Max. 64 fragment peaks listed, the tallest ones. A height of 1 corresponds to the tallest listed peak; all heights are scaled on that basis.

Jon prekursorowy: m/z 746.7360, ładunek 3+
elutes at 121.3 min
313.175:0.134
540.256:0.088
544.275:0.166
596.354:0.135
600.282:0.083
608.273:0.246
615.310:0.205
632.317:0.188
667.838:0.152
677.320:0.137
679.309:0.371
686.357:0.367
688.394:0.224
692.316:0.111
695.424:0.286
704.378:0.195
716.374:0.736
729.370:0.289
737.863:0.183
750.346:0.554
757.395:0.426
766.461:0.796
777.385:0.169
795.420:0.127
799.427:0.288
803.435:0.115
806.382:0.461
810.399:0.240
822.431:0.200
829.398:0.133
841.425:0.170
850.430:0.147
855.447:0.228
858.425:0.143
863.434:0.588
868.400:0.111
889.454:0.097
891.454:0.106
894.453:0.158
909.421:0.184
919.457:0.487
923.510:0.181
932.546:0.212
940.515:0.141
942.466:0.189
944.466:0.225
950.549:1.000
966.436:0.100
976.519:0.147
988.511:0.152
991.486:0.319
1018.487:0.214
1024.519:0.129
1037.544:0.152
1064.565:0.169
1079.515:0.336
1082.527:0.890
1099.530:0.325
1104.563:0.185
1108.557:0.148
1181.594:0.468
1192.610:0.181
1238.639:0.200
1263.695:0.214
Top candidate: SVGRPVVAPSPSQLLAAGGEAM[Oxidation]K (confidence 90%)
Chemical formula: C96H164N28O31S
Calculated monoisotopic mass: 2237.1838 Da
Precursor mass error: +1.1 ppm
Intensity explained: 31%
Backbone bonds with an ion: 9 of 22
Order not fixed by the main ion series: S1-V6, P9-S10, P11-Q13, G18-K23
Fragment assignments:
| m/z | ion |
|---|---|
| 608.27 | y6 |
| 679.31 | y7 |
| 750.35 | y8 |
| 863.43 | y9 |
| 976.52 | y10 |
| 596.35 | b6 |
| 695.42 | b7 |
| 766.46 | b8 |
| 950.55 | b10 |
| 688.39 | b14 2+ |
| 615.31 | y7-CH4SO |
| 544.28 | y11-NH3 2+ |
| 932.55 | b10-H2O |
| 1037.54 | b22-H2O 2+ |

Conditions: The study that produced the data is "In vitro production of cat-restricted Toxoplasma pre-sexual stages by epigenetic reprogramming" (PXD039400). Species in the dataset: Homo sapiens and Toxoplasma gondii RH. Conditions of this sample: strain: RH AP2XII-1 mAID / AP2XI-2 mAID; material: infected human foreskin fibroblast cells; genotype: AP2XII-1 and AP2XI-2 conditional double knockdown (auxin-inducible degron); treatment: indole-3-acetic acid (AP2 depletion); time: 48 h; medium: DMEM with 10% fetal bovine serum. Proteolysis was carried out with trypsin. Data were collected on Q Exactive HF.